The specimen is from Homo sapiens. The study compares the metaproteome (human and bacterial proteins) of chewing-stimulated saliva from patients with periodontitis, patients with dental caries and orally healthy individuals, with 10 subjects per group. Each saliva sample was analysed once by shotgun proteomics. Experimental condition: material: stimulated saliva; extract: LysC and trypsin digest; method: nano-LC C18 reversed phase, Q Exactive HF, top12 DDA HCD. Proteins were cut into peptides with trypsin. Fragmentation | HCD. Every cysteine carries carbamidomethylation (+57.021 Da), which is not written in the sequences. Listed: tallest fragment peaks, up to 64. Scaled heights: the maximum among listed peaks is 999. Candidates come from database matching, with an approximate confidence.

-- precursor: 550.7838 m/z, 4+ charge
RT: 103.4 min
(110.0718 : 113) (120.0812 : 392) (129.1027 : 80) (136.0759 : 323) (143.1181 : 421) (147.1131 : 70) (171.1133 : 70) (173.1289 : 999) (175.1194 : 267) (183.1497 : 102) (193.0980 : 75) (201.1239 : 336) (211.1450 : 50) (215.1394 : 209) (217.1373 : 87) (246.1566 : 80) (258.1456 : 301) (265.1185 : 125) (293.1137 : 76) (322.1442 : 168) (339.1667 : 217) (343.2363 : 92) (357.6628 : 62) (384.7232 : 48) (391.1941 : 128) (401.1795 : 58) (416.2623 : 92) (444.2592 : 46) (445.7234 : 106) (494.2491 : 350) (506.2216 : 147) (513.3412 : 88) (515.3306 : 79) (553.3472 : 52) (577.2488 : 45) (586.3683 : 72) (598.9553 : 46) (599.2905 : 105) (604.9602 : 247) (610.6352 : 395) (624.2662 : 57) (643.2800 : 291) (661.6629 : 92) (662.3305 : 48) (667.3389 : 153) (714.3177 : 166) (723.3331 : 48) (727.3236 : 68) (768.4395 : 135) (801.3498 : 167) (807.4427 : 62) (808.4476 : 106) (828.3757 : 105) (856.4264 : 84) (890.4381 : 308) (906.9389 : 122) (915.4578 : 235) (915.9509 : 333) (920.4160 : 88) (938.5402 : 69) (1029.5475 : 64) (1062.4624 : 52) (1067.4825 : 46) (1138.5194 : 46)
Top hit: SLGIPSRVITNFNSAHDTDR
Conf.: high, 99%
Mods: none
Monoisotopic mass: 2199.1032 Da
Precursor mass error: +1.3 ppm
Protein: Protein-glutamine gamma-glutamyltransferase E (TGM3, Q08188)
Position in protein: 286-305
Organism: Homo sapiens
Order taken from the database: S1-L2, P5-N11, F12-N13, T18-D19
Peaks accounted for:
(110.0718 : 113)(imm(H)) (120.0812 : 392)(imm(F)) (129.1027 : 80)(?) (136.0759 : 323)(?) (143.1181 : 421)(int(LG-CO)) (147.1131 : 70)(?) (171.1133 : 70)(int(LG)) (173.1289 : 999)(a2) (175.1194 : 267)(y1) (183.1497 : 102)(int(IP-CO)) (193.0980 : 75)(?) (201.1239 : 336)(b2) (211.1450 : 50)(int(IP)) (215.1394 : 209)(int(IT)) (217.1373 : 87)(?) (246.1566 : 80)(?) (258.1456 : 301)(b3) (265.1185 : 125)(?) (293.1137 : 76)(?) (322.1442 : 168)(y5++) (339.1667 : 217)(?) (343.2363 : 92)(?) (357.6628 : 62)(y6++) (384.7232 : 48)(?) (391.1941 : 128)(y3) (401.1795 : 58)(y7++) (416.2623 : 92)(?) (444.2592 : 46)(?) (445.7234 : 106)(?) (494.2491 : 350)(?) (506.2216 : 147)(y4) (513.3412 : 88)(?) (515.3306 : 79)(?) (553.3472 : 52)(int(PSRVI)) (577.2488 : 45)(?) (586.3683 : 72)(?) (598.9553 : 46)(?) (599.2905 : 105)(?) (604.9602 : 247)(?) (610.6352 : 395)(y16+++) (624.2662 : 57)(?) (643.2800 : 291)(y5) (661.6629 : 92)(?) (662.3305 : 48)(?) (667.3389 : 153)(y18+++) (714.3177 : 166)(y6) (723.3331 : 48)(?) (727.3236 : 68)(?) (768.4395 : 135)(?) (801.3498 : 167)(y7) (807.4427 : 62)(?) (808.4476 : 106)(?) (828.3757 : 105)(?) (856.4264 : 84)(?) (890.4381 : 308)(?) (906.9389 : 122)(y16-NH3++) (915.4578 : 235)(y16++) (915.9509 : 333)(?) (920.4160 : 88)(?) (938.5402 : 69)(?) (1029.5475 : 64)(?) (1062.4624 : 52)(y9) (1067.4825 : 46)(?) (1138.5194 : 46)(?)